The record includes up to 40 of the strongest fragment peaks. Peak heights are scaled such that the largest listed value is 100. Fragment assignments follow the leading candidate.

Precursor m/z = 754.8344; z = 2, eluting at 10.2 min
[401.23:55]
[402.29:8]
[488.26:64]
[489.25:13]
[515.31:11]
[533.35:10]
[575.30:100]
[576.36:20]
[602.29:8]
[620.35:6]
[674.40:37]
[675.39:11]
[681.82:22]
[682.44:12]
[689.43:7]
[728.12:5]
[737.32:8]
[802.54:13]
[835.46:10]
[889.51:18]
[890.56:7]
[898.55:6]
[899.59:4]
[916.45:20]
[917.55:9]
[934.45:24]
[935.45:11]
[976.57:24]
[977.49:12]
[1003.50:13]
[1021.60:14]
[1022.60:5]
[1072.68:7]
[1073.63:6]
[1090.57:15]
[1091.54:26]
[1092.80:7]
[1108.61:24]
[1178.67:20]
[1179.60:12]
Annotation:
401.23: y3
488.26: y4
575.30: y5
674.40: y6
802.54: y7
889.51: y8
976.57: y9
1091.54: y10
1178.67: y11
533.35: b5
620.35: b6
835.46: b8
934.45: b9
1021.60: b10
1108.61: b11
515.31: b5-H2O
602.29: b6-H2O
689.43: b7-H2O
916.45: b9-H2O
1003.50: b10-H2O
1090.57: b11-H2O
402.29: y3 isotope
489.25: y4 isotope
576.36: y5 isotope
675.39: y6 isotope
890.56: y8 isotope
917.55: b9-H2O isotope
935.45: b9 isotope
977.49: y9 isotope
1022.60: b10 isotope
1179.60: y11 isotope
Suggested sequence: AGW(+15.99)SDSSQVSSPER
Confidence: 65%
Other possibilities: something else (confidence 35%)

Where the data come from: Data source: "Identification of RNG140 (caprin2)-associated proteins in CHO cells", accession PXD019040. The sample comes from Rattus norvegicus. Sample conditions: strain: CHO; material: cells; genotype: stable expression of RNG140-GFP; treatment: anti-GFP immunoprecipitation; extract: immunoprecipitate, in-gel trypsin digest. The digesting enzyme was trypsin. Acquisition was done on LTQ Orbitrap Elite. The fragment scans are low resolution (about ±0.5 m/z).